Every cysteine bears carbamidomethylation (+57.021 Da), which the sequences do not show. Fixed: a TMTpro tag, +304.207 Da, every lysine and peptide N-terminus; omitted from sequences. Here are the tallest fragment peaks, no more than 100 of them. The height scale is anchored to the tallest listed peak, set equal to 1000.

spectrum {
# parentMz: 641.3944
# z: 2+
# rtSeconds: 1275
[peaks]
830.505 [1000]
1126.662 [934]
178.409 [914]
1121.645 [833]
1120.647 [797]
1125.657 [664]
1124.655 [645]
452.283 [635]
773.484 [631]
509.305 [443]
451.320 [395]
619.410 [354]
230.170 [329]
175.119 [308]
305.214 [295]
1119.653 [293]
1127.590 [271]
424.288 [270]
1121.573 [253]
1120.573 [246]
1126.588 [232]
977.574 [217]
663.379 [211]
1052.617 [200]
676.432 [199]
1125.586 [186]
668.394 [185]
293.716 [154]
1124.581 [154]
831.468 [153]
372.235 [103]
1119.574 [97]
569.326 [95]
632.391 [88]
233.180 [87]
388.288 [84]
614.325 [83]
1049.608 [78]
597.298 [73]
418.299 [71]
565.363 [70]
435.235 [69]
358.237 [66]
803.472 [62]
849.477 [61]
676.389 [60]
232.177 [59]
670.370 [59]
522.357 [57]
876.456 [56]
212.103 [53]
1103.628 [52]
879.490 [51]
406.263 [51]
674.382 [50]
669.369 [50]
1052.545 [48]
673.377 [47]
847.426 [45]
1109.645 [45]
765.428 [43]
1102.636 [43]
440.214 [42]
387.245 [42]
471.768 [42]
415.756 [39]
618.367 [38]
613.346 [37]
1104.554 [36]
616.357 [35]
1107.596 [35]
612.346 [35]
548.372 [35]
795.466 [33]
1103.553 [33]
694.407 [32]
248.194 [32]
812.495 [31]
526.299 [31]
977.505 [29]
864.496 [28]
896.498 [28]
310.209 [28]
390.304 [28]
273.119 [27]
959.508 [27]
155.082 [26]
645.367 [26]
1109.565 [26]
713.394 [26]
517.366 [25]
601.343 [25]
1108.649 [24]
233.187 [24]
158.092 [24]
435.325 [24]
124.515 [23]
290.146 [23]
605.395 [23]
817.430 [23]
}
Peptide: FGPGPAK
Probability: 99%
Formula: C48[13C]14H98N10[15N]4O14 | Monoisotopic mass: 1280.7738 Da | Precursor error: +0.3 ppm | Matched intensity: 32% | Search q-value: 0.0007 | From protein: Phosphoserine aminotransferase (PSAT1, Q9Y617) | Protein's organism: Homo sapiens | Measured neutral mass: 1280.774 Da | Termini: one end was not made by the enzyme | Stretches of unproven order: none
Peak annotations:
830.505 → y6
452.283 → b1
773.484 → y5
509.305 → b2
451.320 → y1
619.410 → y3
305.214 → whole tag
424.288 → a1
663.379 → b4
676.432 → y4
831.468 → b6
632.391 → parent-H2O^2
803.472 → a6
522.357 → y2
212.103 → int. GPG
387.245 → y5^2
415.756 → y6^2
645.367 → b4-H2O

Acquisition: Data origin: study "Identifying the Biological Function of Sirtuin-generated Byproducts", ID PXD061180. Sampled organism(s): Homo sapiens. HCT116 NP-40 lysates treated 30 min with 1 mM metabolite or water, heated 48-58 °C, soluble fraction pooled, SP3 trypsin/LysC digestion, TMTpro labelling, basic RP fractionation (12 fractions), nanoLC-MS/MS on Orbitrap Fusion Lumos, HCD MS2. Conditions of this sample: strain: HCT116; material: cell lysate; extract: soluble fraction after 48-58 °C heat gradient; multiplexed treatments: water control, O-acetyl-ADP-ribose, ADP-ribose, nicotinamide, NAD, AMP (1 mM each). Proteins were digested with trypsin. Instrument = Orbitrap Fusion Lumos; fragmentation = HCD.